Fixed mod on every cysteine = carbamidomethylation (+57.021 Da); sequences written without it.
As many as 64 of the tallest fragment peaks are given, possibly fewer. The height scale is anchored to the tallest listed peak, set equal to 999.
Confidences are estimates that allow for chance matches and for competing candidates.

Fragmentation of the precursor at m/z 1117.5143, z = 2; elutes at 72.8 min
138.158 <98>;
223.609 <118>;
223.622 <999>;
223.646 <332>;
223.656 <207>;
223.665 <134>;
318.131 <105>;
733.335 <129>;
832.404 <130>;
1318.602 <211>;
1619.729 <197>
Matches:
- TDTPTVDSVEEIDVDDNEIK (90%)
PTMs: none | Formula: C92H148N22O42 | Error: +0.9 ppm | Explained intensity: 29% | Backbone bonds with an ion: 5 of 19 | From protein: Alpha-1,4 glucan phosphorylase (KK1_020666, A0A151UAS4) | Taxon: Cajanus cajan | Residues the ladder does not order: T1-T3, P4-V6, D7-V9, E10-D13, D15-K20
Marked peaks:
ion	m/z
b3	318.131
y6	733.335
y7	832.404
y11	1318.602
y14	1619.729

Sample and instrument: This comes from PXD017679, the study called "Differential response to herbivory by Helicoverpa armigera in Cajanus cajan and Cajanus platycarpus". Sampled organism(s): Cajanus cajan. Leaf protein extraction, FASP digestion with trypsin, C18 stage-tip cleanup, LC-MS/MS on Q Exactive HF. Conditions of this sample: material: leaf. The proteins had been digested by trypsin. Source instrument: Q Exactive HF.